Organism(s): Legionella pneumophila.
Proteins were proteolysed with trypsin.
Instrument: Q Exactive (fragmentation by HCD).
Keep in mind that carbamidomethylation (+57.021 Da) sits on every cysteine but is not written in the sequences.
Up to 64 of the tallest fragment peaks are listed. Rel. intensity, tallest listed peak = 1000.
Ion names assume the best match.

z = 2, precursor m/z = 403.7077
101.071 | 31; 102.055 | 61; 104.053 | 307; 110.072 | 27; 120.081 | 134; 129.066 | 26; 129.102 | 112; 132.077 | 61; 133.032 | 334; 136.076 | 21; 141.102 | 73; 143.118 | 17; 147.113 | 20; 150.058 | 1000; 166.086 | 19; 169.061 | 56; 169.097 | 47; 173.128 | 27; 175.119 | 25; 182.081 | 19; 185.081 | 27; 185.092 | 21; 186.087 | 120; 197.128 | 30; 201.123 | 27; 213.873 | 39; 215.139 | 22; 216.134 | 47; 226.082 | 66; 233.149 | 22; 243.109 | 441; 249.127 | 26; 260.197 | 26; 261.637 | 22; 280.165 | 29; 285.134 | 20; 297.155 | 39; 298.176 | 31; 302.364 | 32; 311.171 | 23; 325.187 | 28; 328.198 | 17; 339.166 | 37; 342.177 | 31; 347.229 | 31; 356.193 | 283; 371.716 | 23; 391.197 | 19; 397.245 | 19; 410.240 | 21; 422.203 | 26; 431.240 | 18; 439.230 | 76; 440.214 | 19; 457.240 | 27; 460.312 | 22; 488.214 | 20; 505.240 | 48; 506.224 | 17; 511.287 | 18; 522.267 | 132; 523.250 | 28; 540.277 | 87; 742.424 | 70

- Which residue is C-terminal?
  Residue: methionine (M).

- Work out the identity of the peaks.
  150.058  y1
249.127  y2
243.109  b2
356.193  b3
457.240  b4
226.082  b2-NH3
339.166  b3-NH3
439.230  b4-H2O
440.214  b4-NH3
540.277  b5-H2O
328.198  a3
173.128  internal-TV-CO
197.128  internal-LT-H2O
201.123  internal-TV
215.139  internal-LT
101.071  immonium Q
104.053  immonium M

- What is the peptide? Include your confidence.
  NQLTTVM - 95%

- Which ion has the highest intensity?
  The ion y1 gives the peak at m/z 150.058; it corresponds to the last residue (M), charge 1+.